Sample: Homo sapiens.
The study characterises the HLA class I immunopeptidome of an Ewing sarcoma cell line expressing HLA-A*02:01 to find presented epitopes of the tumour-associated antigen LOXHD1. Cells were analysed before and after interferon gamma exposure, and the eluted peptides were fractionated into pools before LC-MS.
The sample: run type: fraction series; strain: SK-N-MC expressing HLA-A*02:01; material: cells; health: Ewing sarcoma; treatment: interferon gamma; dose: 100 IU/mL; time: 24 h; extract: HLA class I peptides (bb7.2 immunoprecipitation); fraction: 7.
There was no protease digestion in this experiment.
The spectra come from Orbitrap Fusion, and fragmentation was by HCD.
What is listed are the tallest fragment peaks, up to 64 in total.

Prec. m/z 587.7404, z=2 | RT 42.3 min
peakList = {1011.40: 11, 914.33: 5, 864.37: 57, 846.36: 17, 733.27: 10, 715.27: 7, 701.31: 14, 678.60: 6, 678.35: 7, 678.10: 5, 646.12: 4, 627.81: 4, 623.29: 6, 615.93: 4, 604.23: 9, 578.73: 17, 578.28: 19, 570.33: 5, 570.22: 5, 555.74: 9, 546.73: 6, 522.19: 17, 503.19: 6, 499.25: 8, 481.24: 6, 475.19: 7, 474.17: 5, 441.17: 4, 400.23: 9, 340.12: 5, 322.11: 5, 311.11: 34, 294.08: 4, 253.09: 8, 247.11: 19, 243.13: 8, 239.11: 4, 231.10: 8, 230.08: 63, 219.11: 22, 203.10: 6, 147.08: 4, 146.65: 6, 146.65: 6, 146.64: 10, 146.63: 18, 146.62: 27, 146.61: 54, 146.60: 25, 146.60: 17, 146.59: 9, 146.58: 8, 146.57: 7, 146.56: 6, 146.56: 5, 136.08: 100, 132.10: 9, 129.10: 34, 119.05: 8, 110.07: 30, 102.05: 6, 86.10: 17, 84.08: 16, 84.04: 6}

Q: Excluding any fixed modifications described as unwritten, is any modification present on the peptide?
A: Yes. Mods: oxidation on M2.

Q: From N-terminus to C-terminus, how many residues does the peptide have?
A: 9 residues in total.

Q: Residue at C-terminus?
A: Leucine or isoleucine [L/I].

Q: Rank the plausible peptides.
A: YM(ox)YSDHTEL (99%)

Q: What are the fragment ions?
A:
132.10,y1 +L
499.25,y4 +HTE
701.31,y6 +SD
864.37,y7 +Y
1011.40,y8 +M(ox)
311.11,b2 +YM(ox)
474.17,b3 +Y
914.33,b7
522.19,b8(2+) +E
243.13,y2-H2O
481.24,y4-H2O
846.36,y7-H2O
247.11,b2-CH4SO
555.74,precursor-CH4SO(2+)
578.73,precursor-H2O(2+)
322.11,internal SDH-H2O
340.12,internal SDH
441.17,internal SDHT
503.19,internal YSDH
84.04,imm E-H2O
86.10,imm L/I
102.05,imm E
110.07,imm H
136.08,imm Y

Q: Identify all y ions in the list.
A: y1, y4, y6, y7 and y8.

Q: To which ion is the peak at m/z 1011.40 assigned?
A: m/z 1011.40 is due to y8, that is, the last 8 residues (MYSDHTEL), charge 1+.

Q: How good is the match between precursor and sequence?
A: Calculation gives m/z 587.7397, hence an error of +1.2 ppm.